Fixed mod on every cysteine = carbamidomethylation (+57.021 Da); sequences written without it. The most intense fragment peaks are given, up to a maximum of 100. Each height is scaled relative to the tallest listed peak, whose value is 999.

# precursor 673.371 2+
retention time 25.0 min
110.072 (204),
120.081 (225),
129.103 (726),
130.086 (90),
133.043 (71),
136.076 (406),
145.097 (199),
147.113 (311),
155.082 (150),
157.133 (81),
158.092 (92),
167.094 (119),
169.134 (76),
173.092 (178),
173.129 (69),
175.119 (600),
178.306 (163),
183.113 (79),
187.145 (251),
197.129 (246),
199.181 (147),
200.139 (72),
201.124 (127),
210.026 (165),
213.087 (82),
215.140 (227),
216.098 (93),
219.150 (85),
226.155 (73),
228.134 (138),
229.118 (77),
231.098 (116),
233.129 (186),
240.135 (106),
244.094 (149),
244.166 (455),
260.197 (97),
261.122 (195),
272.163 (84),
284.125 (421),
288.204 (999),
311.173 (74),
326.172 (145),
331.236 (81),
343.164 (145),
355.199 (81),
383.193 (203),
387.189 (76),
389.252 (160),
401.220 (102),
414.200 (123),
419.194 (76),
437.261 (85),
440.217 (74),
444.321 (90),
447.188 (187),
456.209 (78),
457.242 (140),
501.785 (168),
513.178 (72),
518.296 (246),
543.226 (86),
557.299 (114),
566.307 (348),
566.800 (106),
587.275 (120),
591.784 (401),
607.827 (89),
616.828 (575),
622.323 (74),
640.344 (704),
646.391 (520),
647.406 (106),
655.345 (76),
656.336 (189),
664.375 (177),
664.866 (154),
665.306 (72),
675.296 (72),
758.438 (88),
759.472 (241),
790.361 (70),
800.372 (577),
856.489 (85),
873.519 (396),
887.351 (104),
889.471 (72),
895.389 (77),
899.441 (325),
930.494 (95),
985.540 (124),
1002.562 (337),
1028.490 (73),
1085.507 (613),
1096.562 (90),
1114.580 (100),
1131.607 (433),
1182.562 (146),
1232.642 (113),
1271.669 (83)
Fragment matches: y(1) +R = 175.119; y(2) +L = 288.204; y(3) +T = 389.252; y(4) +E = 518.296; y(5) +K = 646.391; y(6) +I = 759.472; y(7) +N = 873.519; y(7)++ = 437.261; y(8) +E = 1002.562; y(8)++ = 501.785; y(9) +E = 1131.607; y(9)++ = 566.307; y(10) +T = 1232.642; y(10)++ = 616.828; b(2) +LT = 215.140; b(5) +EEN = 587.275; y(1)-NH3 = 158.092; y(7)-NH3 = 856.489; y(8)-NH3 = 985.540; y(9)-NH3 = 1114.580; y(9)-H2O++ = 557.299; y(10)-H2O++ = 607.827; b(2)-H2O = 197.129; b(3)-H2O = 326.172; a(2) = 187.145; p-H2O++ = 664.375; p-NH3++ = 664.866
Proposed sequence: LTEENIKETLR, confident, 99%
Modifications: none
Chemical formula: C57H100N16O21
Calculated monoisotopic mass: 1344.7249 Da
Intensity explained: 37%
Bonds covered: 10 of 10
Observed mass: 1344.727 Da

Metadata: Proteins were digested with trypsin. Note that the data were acquired on Orbitrap Fusion Lumos with HCD fragmentation.